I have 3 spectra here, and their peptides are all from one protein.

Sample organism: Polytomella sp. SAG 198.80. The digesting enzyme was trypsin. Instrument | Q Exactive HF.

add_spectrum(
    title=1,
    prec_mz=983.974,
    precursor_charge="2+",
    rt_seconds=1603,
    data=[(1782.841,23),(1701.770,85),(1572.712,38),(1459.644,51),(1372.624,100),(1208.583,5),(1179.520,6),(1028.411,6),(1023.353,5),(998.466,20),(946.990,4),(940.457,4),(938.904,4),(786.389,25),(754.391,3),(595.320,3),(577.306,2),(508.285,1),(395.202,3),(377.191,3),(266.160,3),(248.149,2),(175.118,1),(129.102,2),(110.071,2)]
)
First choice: HKELSPYNPDWYYVR
Est. probability: 0.99
Peaks accounted for: 175.12 is y1 | 786.39 is y5 | 998.47 is y7 | 1372.62 is y10 | 1459.64 is y11 | 1701.77 is y13 | 266.16 is b2 | 395.20 is b3 | 508.29 is b4 | 595.32 is b5 | 248.15 is b2-H2O | 377.19 is b3-H2O | 577.31 is b5-H2O | 110.07 is Imm-H

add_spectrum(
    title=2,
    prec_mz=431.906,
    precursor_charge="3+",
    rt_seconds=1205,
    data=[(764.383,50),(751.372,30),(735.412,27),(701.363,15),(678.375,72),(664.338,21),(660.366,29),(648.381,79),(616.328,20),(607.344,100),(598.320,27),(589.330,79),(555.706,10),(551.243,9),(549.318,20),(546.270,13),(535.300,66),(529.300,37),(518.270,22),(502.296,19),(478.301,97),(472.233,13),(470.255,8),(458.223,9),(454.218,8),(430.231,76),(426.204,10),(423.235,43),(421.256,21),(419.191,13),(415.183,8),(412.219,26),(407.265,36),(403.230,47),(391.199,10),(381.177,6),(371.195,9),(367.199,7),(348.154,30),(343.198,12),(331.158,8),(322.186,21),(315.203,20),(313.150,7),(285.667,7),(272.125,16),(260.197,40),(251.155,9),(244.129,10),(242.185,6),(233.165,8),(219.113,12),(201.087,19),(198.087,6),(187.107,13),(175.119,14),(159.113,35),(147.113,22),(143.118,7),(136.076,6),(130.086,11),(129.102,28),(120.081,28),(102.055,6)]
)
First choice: SVKDVSAEAFIK
Est. probability: 0.99
Peaks accounted for: 147.11 is y1 | 260.20 is y2 | 407.27 is y3 | 478.30 is y4 | 607.34 is y5 | 678.38 is y6 | 187.11 is b2 | 315.20 is b3 | 430.23 is b4 | 529.30 is b5 | 616.33 is b6 | 129.10 is y1-H2O | 130.09 is y1-NH3 | 242.19 is y2-H2O | 589.33 is y5-H2O | 660.37 is y6-H2O | 412.22 is b4-H2O | 598.32 is b6-H2O | 159.11 is a2 | 201.09 is internal AE | 219.11 is internal AF | 244.13 is internal KD | 272.13 is internal AEA | 343.20 is internal VKD | 348.15 is internal EAF | 419.19 is internal AEAF | 102.06 is Imm-E | 120.08 is Imm-F

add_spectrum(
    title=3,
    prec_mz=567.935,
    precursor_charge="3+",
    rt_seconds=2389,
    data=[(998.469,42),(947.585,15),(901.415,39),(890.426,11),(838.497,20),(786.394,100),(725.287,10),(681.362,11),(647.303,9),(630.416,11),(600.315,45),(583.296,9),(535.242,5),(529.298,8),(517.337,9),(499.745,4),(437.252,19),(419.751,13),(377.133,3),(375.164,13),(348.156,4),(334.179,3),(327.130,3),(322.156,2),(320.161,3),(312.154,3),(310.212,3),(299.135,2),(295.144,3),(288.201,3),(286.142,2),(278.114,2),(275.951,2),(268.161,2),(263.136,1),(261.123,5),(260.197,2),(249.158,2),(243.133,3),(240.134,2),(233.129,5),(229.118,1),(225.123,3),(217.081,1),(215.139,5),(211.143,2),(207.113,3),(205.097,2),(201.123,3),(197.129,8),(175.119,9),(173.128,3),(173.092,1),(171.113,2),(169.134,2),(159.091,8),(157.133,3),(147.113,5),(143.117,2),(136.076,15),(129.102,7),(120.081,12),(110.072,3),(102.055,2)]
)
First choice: ELSPYNPDWYYVR
Est. probability: 0.99
Peaks accounted for: 175.12 is y1 | 437.25 is y3 | 600.32 is y4 | 786.39 is y5 | 901.42 is y6 | 998.47 is y7 | 499.75 is y7++ | 243.13 is b2 | 583.30 is y4-NH3 | 225.12 is b2-H2O | 312.15 is b3-H2O | 102.06 is a1 | 215.14 is a2 | 173.13 is internal LS-CO | 201.12 is internal LS | 233.13 is internal PY-CO | 261.12 is internal PY | 278.11 is internal YN | 327.13 is internal NPD | 348.16 is internal SPY | 375.16 is internal PYN | 136.08 is Imm-Y | 159.09 is Imm-W

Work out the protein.
Small ribosomal subunit protein eS19 (PPAR00522_LOCUS6168, A0A7S0UYS0, Polytomella parva).

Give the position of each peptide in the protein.
SVKDVSAEAFIK (8-19), HKELSPYNPDWYYVR (45-59), ELSPYNPDWYYVR (47-59).

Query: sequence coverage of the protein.
19% (27 of 142 residues).